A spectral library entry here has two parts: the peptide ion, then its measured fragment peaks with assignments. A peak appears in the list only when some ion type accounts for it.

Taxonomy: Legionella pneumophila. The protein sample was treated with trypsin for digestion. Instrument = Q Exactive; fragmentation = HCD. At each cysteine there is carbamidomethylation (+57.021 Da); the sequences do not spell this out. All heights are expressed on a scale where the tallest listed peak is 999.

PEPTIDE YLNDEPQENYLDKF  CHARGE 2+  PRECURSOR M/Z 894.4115
101.0714  45 [Q immonium] / 102.0554  46 [E immonium] / 120.0810  142 [F immonium] / 136.0757  983 [Y immonium] / 166.0862  60 [y(1)] / 226.1185  252 [internal PQ]
228.1342  99 [internal LN] / 230.0770  276 [internal ND] / 244.1291  155 [internal DK] / 245.0766  48 [internal DE] / 249.1596  999 [a(2)] / 277.1544  434 [b(2)]
294.1809  196 [y(2)] / 343.1608  95 [internal LND] / 355.1609  125 [internal EPQ] / 357.2128  46 [internal LDK] / 359.1193  252 [internal NDE] / 391.1971  170 [b(3)]
409.2075  160 [y(3)] / 469.2039  87 [internal PQEN] / 472.2034  46 [internal LNDE] / 506.2244  144 [b(4)] / 522.2919  103 [y(4)] / 577.2803  65 [y(9)(2+)]
607.2723  52 [a(5)] / 618.2388  45 [b(5)-17] / 632.2673  110 [internal PQENY] / 635.2671  80 [b(5)] / 685.3555  86 [y(5)] / 745.3512  63 [internal PQENYL]
799.3982  111 [y(6)] / 843.3517  43 [b(7)-17] / 860.3782  161 [b(7)] / 928.4412  90 [y(7)] / 1135.5417  51 [y(9)-18] / 1153.5522  697 [y(9)]
1264.5836  63 [y(10)-18] / 1282.5947  66 [y(10)] / 1397.6204  74 [y(11)] / 1511.6649  121 [y(12)]
Conf.: 99%

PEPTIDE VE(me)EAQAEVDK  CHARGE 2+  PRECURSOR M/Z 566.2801
101.0713  34 [Q immonium] / 129.1023  133 [y(1)-18] / 130.0863  36 [y(1)-17] / 147.1127  85 [y(1)] / 183.0763  22 [internal EA-18] / 200.1027  51 [internal AQ]
201.0868  32 [internal EA] / 215.1389  999 [a(2)] / 243.1338  505 [b(2)] / 245.1132  40 [y(2)-17] / 255.0970  42 [internal E(me)E-18] / 262.1395  99 [y(2)]
273.1077  55 [internal E(me)E] / 300.1552  19 [internal AEV] / 311.1345  83 [internal EAQ-18] / 329.1454  60 [internal EAQ] / 344.1446  27 [internal E(me)EA] / 361.2076  118 [y(3)]
372.1758  55 [b(3)] / 400.1821  56 [internal EAQA] / 472.2402  24 [y(4)-18] / 490.2505  84 [y(4)] / 507.7400  102 [y(9)-18(2+)] / 561.2875  186 [y(5)]
671.3356  28 [y(6)-18] / 672.3180  62 [y(6)-17] / 689.3463  95 [y(6)] / 760.3834  331 [y(7)] / 871.4151  100 [y(8)-18] / 889.4255  631 [y(8)]
1032.4840  127 [y(9)]
Conf.: 90%

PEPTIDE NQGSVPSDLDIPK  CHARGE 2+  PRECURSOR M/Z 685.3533
129.1023  44 [y(1)-18] / 147.1127  48 [y(1)] / 186.0872  37 [internal QG] / 226.0821  360 [b(2)-17] / 226.1548  50 [y(2)-18] / 243.1087  624 [b(2)]
244.1655  380 [y(2)] / 283.1033  92 [b(3)-17] / 300.1187  62 [internal PSD] / 300.1299  118 [b(3)] / 357.2492  102 [y(3)] / 369.1514  265 [b(4)-18]
370.1353  77 [b(4)-17] / 387.1620  131 [b(4)] / 413.2029  52 [internal PSDL] / 442.7399  50 [y(8)(2+)] / 468.2203  155 [b(5)-18] / 472.2758  49 [y(4)]
528.2299  415 [internal PSDLD] / 585.3604  75 [y(5)] / 641.3138  268 [internal PSDLDI] / 787.4196  44 [y(7)] / 884.4727  999 [y(8)] / 983.5410  100 [y(9)]
1070.5709  73 [y(10)] / 1127.5939  346 [y(11)]
Conf.: 99%

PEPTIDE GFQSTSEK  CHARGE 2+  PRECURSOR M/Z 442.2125
101.0716  182 [Q immonium] / 102.0556  16 [E immonium] / 120.0813  479 [F immonium] / 129.1026  113 [y(1)-18] / 130.0866  47 [y(1)-17] / 147.1131  103 [y(1)]
171.0768  23 [internal ST-18] / 177.1026  999 [a(2)] / 189.0875  13 [internal ST] / 198.0877  25 [internal QS-18] / 199.0718  46 [internal SE-18] / 205.0976  185 [b(2)]
216.0983  20 [internal QS] / 217.0824  17 [internal SE] / 258.1453  42 [y(2)-18] / 276.1345  22 [y(5)(2+)] / 276.1559  52 [y(2)] / 331.1617  124 [y(6)-18(2+)]
333.1565  13 [b(3)] / 340.1671  15 [y(6)(2+)] / 345.1775  19 [y(3)-18] / 363.1879  120 [y(3)] / 405.1617  13 [internal STSE] / 405.1879  11 [y(7)-17(2+)]
413.7011  10 [y(7)(2+)] / 446.2250  11 [y(4)-18] / 464.2363  75 [y(4)] / 533.2571  33 [y(5)-18] / 551.2682  367 [y(5)] / 661.3168  119 [y(6)-18]
662.3000  312 [y(6)-17] / 679.3274  294 [y(6)]
Conf.: 99%